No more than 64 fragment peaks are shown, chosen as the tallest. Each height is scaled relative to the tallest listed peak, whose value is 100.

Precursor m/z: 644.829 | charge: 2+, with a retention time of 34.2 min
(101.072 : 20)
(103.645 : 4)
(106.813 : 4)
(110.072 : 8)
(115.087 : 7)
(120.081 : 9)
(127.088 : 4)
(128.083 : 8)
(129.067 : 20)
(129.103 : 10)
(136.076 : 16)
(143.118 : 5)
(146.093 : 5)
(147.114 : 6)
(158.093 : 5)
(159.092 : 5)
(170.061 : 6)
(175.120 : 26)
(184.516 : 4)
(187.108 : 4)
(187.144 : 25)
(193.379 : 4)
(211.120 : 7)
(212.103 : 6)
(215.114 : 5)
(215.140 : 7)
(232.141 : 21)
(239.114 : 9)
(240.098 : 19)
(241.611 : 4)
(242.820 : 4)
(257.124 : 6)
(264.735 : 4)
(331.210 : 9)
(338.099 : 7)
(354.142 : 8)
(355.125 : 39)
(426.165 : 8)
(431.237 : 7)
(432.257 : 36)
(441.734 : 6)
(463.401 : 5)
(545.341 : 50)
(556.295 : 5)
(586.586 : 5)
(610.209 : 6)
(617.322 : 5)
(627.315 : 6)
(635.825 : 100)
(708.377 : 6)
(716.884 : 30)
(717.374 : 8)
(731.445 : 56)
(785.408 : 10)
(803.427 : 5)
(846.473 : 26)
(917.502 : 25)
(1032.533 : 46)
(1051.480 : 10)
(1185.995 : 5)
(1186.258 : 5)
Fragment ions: 635.825 -> precursor-H2O^2 | 731.445 -> y7 | 545.341 -> y5 | 1032.533 -> y10 | 355.125 -> b3-NH3 | 432.257 -> y4 | 846.473 -> y8 | 175.120 -> y1 | 187.144 -> int IT-CO | 917.502 -> y9 | 232.141 -> y2 | 101.072 -> a1 | 240.098 -> b2-NH3 | 331.210 -> y3 | 239.114 -> b2-H2O | 426.165 -> b4-NH3 | 354.142 -> b3-H2O | 215.140 -> int IT | 257.124 -> b2 | 158.093 -> y1-NH3 | 215.114 -> y2-NH3 | 187.108 -> int SV
ID: QQDADSVITVGR - 0.99
PTMs: none; Monoisotopic mass: 1287.6419 Da; Backbone bonds with an ion: 9 of 11; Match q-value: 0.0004; Source protein: Golgi resident protein GCP60 (ACBD3, Q9H3P7); Protein positions: 388-399; Precursor neutral mass: 1287.643 Da

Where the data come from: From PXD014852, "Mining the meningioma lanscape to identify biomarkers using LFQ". In terms of species, the sample is from Homo sapiens. The sample: material: brain tumor tissue; clinical group: meningioma. Digest: trypsin. Spectra from Q Exactive, fragmentation method HCD.